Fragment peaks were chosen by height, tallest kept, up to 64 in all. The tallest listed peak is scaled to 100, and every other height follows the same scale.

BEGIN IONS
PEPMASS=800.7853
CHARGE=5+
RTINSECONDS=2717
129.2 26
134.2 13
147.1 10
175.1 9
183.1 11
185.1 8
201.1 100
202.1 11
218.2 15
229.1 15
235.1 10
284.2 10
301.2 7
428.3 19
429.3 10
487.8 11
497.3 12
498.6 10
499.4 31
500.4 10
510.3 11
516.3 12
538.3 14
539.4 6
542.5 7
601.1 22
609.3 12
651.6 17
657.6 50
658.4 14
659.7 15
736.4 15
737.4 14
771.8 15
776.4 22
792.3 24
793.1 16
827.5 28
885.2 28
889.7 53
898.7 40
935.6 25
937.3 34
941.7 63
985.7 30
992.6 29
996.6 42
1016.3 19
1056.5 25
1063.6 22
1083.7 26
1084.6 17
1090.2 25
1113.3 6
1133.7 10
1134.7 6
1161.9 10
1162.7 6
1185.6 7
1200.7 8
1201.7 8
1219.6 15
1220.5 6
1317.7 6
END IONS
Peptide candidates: {"DLW[Dioxidation]ASKSDNEETLGRPAQPPNAGESPHSPGVEDAPIAK": "85%", "anything else": "15%"}
Calculated monoisotopic mass: 3998.8882 Da
Bond coverage: 16 of 37
Protein match: LIM domain and actin-binding protein 1 (Lima1, Q9ERG0)
Residues the ladder does not order: D1-L2, W3-K6, S7-E10, T12-L13, G14-R15, P16-Q18, N21-S25, P26-H27, P29-D33, P35-I36
Fragment annotation:
| m/z | ion |
|---|---|
| 129.2 | y1-18 |
| 147.1 | y1 |
| 201.1 | a2 |
| 218.2 | y2 |
| 229.1 | b2 |
| 428.3 | y4 |
| 499.4 | y5 |
| 500.4 | y5 iso1 |
| 542.5 | y11^2 |
| 657.6 | y20^3 |
| 659.7 | y13^2 |
| 827.5 | y25^3 |
| 898.7 | y27^3 |
| 935.6 | b8 or y28-18^3 |
| 937.3 | y19^2 |
| 941.7 | y28^3 |
| 985.7 | y20^2 |
| 996.6 | y10 |
| 1016.3 | b18^2 |
| 1083.7 | y11 |
| 1084.6 | y11 iso1 |
| 1090.2 | y32^3 |
| 1113.3 | b20^2 |
| 1133.7 | y23^2 |
| 1317.7 | y13 |

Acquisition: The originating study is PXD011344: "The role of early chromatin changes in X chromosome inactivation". Sample organism: Mus musculus. Recorded for this sample: strain: TX1072 female embryonic stem cell line or derived clone; material: embryonic stem cell nuclear extract; extract: anti-FLAG immunoprecipitation, on-bead digest. The digestion used trypsin. Note that the data were acquired on Orbitrap Fusion with HCD fragmentation. Low-resolution MS/MS; allow 0.5 m/z on fragment masses.